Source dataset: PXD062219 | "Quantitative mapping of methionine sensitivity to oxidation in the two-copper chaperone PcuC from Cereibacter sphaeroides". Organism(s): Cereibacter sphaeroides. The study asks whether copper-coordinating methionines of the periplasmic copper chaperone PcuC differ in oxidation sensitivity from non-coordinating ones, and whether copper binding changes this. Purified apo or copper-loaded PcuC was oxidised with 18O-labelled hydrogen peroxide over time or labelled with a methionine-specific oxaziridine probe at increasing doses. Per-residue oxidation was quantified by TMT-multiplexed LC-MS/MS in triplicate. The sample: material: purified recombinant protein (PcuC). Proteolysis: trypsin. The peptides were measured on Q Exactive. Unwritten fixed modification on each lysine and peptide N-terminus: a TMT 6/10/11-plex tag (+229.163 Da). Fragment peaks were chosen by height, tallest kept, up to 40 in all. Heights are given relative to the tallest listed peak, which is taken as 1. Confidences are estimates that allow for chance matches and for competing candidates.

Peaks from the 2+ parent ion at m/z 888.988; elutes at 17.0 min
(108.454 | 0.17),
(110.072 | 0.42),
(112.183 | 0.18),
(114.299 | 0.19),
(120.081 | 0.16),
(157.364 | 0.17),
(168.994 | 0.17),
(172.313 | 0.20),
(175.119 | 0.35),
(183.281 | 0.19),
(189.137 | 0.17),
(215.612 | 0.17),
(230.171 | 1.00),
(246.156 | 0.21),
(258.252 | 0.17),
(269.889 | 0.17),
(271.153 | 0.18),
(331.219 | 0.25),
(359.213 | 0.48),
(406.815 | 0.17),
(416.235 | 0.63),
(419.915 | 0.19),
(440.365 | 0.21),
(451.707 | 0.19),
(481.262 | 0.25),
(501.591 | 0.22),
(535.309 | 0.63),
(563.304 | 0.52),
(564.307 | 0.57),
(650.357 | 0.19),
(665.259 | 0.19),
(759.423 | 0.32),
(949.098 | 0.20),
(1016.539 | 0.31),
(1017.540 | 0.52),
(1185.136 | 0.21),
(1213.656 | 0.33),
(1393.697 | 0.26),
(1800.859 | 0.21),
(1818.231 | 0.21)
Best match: EGFPVPAHGSHALAR via the M+2 peak (likely)
Measured neutral mass: 1775.961 Da (M+2 peak)
Peak assignments:
110.07 immonium H
120.08 immonium F
175.12 y1
230.17 whole tag
246.16 y2
331.22 a1
359.21 b1
416.24 b2
535.31 a3
563.30 b3
564.31 b3 M+1
759.42 b5
1016.54 y10
1017.54 y10 M+1